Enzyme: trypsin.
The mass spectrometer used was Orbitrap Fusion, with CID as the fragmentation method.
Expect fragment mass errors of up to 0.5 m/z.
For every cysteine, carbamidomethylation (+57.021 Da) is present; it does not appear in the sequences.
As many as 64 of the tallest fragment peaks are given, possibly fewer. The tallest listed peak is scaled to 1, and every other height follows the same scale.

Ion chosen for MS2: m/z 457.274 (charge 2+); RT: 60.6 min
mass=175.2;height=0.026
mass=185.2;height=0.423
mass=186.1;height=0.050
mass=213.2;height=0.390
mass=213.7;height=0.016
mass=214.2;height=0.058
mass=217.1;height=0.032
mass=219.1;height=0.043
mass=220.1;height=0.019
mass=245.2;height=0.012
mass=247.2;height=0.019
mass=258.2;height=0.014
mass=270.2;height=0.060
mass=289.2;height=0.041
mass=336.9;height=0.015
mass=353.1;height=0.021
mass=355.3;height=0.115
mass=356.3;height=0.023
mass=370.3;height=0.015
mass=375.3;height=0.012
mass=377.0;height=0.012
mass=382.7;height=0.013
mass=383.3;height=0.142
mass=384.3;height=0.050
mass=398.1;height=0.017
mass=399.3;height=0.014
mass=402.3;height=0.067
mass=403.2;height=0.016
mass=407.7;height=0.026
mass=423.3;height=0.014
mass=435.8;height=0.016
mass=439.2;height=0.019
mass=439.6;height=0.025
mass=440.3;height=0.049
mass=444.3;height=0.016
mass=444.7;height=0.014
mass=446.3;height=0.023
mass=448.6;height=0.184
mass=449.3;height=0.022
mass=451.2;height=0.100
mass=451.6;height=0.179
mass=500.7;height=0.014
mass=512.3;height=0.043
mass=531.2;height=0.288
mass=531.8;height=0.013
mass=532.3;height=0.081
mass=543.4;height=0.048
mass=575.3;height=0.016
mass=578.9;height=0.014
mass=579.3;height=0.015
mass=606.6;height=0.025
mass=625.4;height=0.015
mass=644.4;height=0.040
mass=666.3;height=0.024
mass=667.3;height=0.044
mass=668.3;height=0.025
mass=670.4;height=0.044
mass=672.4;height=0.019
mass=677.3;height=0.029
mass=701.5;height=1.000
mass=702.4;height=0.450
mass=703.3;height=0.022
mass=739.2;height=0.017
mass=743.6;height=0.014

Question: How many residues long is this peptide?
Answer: Residue count: 8.

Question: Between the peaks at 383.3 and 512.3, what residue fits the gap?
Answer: The difference is 129.0, which corresponds to glutamate (E), residue mass 129.0.

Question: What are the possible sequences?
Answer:
  VIGIEINR, 99%

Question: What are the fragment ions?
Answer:
ion	m/z
y6	701.5
y6 isotope	702.4
a2	185.2
b2	213.2
y4	531.2
precursor-H2O²⁺	448.6
b4	383.3
a4	355.3
y3	402.3
b3	270.2
b4 isotope	384.3
b5	512.3
y2	289.2
y5	644.4
y7²⁺	407.7
y1	175.2
y3 isotope	403.2

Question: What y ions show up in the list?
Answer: y1, y2, y3, y4, y5, y6 and y7.

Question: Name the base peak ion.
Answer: The peak at m/z 701.5 comes from y6, that is, the last 6 residues (GIEINR), charge 1+.

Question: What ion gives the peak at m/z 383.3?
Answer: m/z 383.3 corresponds to b4, i.e. the first 4 residues (VIGI), charge 1+.

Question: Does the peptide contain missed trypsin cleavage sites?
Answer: No.